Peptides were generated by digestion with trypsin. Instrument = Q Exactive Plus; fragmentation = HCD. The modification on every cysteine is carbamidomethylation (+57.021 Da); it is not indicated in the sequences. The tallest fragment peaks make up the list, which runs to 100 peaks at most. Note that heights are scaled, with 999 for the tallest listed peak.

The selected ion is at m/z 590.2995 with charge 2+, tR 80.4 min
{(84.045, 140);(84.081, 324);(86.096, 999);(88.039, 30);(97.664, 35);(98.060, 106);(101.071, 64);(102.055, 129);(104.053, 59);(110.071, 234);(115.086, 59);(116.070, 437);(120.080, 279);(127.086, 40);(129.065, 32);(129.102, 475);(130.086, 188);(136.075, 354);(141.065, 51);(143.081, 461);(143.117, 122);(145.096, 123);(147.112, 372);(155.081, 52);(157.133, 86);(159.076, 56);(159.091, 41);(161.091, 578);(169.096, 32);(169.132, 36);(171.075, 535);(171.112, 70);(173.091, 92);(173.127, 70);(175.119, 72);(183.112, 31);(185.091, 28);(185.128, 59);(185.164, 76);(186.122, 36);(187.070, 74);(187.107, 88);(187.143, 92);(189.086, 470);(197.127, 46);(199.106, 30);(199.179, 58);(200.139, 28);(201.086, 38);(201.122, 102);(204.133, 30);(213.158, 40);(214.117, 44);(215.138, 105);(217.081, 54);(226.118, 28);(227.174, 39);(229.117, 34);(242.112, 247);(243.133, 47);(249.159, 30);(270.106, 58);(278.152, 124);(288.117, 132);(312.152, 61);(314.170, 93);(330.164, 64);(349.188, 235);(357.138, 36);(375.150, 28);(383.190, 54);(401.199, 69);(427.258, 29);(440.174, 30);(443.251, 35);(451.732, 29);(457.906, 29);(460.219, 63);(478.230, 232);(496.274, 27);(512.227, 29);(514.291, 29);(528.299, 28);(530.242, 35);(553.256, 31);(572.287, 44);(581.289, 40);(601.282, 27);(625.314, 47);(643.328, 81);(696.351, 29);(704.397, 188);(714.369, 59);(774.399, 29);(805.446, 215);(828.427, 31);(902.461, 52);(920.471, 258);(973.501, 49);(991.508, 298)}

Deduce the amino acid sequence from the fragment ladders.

The precursor sits at m/z 590.2995 with charge 2+, so the neutral mass is 1178.584 Da.

y ladder (C-terminus first), start = water + proton (19.018):
y1 147.112: +128.094 = K
y2 278.152: +131.040 = M
y3 349.188: +71.036 = A
y4 478.230: +129.042 = E
y6 704.397: +226.167 = possibly L/I + L/I
y7 805.446: +101.049 = T
y8 920.471: +115.025 = D
y9 991.508: +71.037 = A
Delta (MH+ - last y): 188.08 = possibly S + T

Here is the b series, read from the N-terminus and starting from a proton (1.007):
b2 189.086: +188.079 = possibly G + M, or S + T
b? 375.150: +186.064 = possibly W, or A + D, or E + G

These steps get as far as (188.079 Da)ADT(226.167 Da)EAMK, leaving the gaps open.

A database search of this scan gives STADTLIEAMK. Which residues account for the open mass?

ST accounts for the 188.079 gap (calc. 188.080).
LI accounts for the 226.167 gap (calc. 226.168).
Whole peptide: calculated 1178.585 Da, measured 1178.584.

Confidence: 0.99
Peak labels:
imm(L/I) 86.096
a2 161.091
b2-H2O 171.075
y1-H2O 129.102
b2 189.086
y1 147.112
imm(K-NH3) 84.081
y9 991.508
y8 920.471
b3-H2O 242.112
y3 349.188
y4 478.230
y7 805.446
y1-NH3 130.086
y6 704.397
imm(E-H2O) 84.045
internal TAD 288.117
imm(E) 102.055
y2 278.152
internal TA-CO 145.096
internal TL 215.138
internal IEA 314.170
internal TL-CO 187.143
internal TA 173.091
internal AD 187.070
internal ADTL 401.199
internal DTL 330.164
y4-H2O 460.219
internal DTL-H2O 312.152
imm(M) 104.053
internal LI-CO 199.179
internal TAD-H2O 270.106
internal AD-CO 159.076
internal DT 217.081
internal TA-H2O 155.081
y8-H2O 902.461
y9-H2O 973.501
internal IE 243.133
internal TL-H2O 197.127
prec-H2O++ 581.289
internal LI 227.174
internal EA 201.086
b4-H2O 357.138
internal DTLI 443.251
imm(D) 88.039
y8-H2O++ 451.732
b4 375.150